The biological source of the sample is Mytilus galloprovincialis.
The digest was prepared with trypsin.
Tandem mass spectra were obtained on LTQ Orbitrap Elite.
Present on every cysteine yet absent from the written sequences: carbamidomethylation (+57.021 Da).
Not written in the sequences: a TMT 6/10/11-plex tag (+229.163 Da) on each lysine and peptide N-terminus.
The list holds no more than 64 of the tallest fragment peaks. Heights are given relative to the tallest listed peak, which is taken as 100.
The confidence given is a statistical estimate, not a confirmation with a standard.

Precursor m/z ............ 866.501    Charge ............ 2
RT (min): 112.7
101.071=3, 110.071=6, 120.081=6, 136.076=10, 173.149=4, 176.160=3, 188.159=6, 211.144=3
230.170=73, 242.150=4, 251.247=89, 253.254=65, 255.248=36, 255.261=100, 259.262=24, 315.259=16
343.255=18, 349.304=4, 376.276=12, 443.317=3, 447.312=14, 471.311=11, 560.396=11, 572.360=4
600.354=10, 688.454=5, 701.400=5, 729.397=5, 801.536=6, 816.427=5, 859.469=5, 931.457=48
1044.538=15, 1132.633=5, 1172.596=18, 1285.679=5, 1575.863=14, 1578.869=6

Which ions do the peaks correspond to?
101.071 is imm. Q, 230.170 is intact tag, 315.259 is a1, 343.255 is b1, 376.276 is y1, 443.317 is a2, 447.312 is y2, 471.311 is b2, 560.396 is y3, 572.360 is a3, 600.354 is b3, 688.454 is y4, 701.400 is a4, 729.397 is b4, 801.536 is y5, 816.427 is b5, 931.457 is b6, 1044.538 is b7, 1132.633 is y8, 1172.596 is b8, 1285.679 is b9

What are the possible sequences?
* LQEESDLQLAK: 99%

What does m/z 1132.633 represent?
m/z 1132.633 corresponds to y8, i.e. the last 8 residues (ESDLQLAK), charge 1+.

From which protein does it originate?
Translation initiation factor 3 subunit J (MGAL_10B060697, A0A8B6BXP6), residues 24 to 34.